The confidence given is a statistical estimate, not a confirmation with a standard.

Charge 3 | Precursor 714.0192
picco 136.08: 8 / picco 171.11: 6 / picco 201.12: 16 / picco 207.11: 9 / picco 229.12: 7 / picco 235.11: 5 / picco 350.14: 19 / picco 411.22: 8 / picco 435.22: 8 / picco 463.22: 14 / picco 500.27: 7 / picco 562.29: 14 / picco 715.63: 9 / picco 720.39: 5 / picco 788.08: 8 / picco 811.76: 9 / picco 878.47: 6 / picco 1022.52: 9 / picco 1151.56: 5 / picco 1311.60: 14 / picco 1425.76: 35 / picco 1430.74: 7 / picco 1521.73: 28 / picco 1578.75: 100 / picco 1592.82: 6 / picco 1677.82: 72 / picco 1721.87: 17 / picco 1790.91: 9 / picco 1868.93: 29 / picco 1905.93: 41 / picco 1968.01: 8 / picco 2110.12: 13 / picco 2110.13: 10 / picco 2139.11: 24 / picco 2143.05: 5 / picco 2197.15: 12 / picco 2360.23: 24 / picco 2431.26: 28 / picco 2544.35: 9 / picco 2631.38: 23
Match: AYDIVGPIC(+57.02)ETGDFLAKDR
Confidence in the match: good
PTMs: carbamidomethylation on C9
Formula: C94H146N24O31S
Mass error: +2.4 ppm
Share of listed intensity explained: 55%
Measured neutral mass: 2139.036 Da
Order taken from the database: A1-Y2, P7-I8, T11-R19
Annotated peaks:
  136.08 imm. Y
  201.12 internal DI-CO
  207.11 a2
  229.12 internal DI
  235.11 b2
  350.14 b3
  435.22 a4
  463.22 b4
  562.29 b5
  1022.52 y9
  1151.56 y10
  1311.60 y11
  1521.73 y13
  1578.75 y14
  1677.82 y15
  1790.91 y16
  1905.93 y17
Probably co-isolated: VAVFEGLNAGDKDFSSIIQK (3+), giving b2 171.11, y15 1592.82, y16 1721.87, y17 1868.93, y18 1968.01

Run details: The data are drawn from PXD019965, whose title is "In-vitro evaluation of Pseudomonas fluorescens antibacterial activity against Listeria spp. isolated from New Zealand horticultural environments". Organism(s): Pseudomonas fluorescens. Sample details: material: cells; medium: BHI broth; time: 24 h growth; extract: whole-cell lysate, tryptic digest. Cleaved with trypsin. Instrument for these spectra: TripleTOF 6600.